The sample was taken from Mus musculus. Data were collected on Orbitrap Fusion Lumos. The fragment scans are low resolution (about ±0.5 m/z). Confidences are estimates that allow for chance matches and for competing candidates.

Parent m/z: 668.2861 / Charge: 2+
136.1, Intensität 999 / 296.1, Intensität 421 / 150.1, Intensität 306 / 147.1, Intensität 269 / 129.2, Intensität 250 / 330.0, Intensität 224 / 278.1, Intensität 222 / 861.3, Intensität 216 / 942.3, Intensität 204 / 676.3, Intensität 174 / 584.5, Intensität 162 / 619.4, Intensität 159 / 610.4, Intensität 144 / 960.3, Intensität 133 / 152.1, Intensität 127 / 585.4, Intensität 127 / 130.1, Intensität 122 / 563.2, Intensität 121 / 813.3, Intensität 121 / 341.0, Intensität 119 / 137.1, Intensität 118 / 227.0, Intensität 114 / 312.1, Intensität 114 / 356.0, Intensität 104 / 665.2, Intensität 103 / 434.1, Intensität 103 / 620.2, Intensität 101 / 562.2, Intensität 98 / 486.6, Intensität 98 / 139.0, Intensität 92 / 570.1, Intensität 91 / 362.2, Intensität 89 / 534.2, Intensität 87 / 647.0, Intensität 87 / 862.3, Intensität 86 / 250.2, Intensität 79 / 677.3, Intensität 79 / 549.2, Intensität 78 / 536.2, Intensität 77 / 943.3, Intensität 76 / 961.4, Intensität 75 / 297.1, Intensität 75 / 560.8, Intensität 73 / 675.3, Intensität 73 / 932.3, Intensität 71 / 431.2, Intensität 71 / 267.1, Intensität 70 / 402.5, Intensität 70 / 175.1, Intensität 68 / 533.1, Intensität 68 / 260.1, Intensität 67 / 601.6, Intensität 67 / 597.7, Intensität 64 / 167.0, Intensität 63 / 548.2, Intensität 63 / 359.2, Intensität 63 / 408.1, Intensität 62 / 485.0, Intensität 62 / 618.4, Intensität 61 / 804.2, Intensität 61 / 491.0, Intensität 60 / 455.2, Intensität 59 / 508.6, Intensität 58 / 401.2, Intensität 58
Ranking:
  S[Phospho]PEEHLEGVMK	0.99
Mods: phosphorylation on S1
Formula: C53H87N14O22PS
Error: -0.1 ppm
Protein match: Tyrosine-protein kinase BAZ1B (Baz1b, Q9Z277)
Observed mass: 1334.558 Da
Order not fixed by the main ion series: S1-P2, G8-V9
Fragment ions: 147.1 -> y1, 278.1 -> y2, 434.1 -> y4, 563.2 -> y5, 676.3 -> y6, 813.3 -> y7, 942.3 -> y8, 536.2 -> y9^2, 260.1 -> y2-H2O, 359.2 -> y3-H2O, 167.0 -> b2-H3PO4, 296.1 -> b3-H3PO4, 562.2 -> b5-H3PO4, 675.3 -> b6-H3PO4, 804.2 -> b7-H3PO4, 861.3 -> b8-H3PO4, 431.2 -> b8-H3PO4^2, 960.3 -> b9-H3PO4, 619.4 -> precursor-H3PO4^2, 677.3 -> y6 13C, 862.3 -> b8-H3PO4 13C, 943.3 -> y8 13C, 961.4 -> b9-H3PO4 13C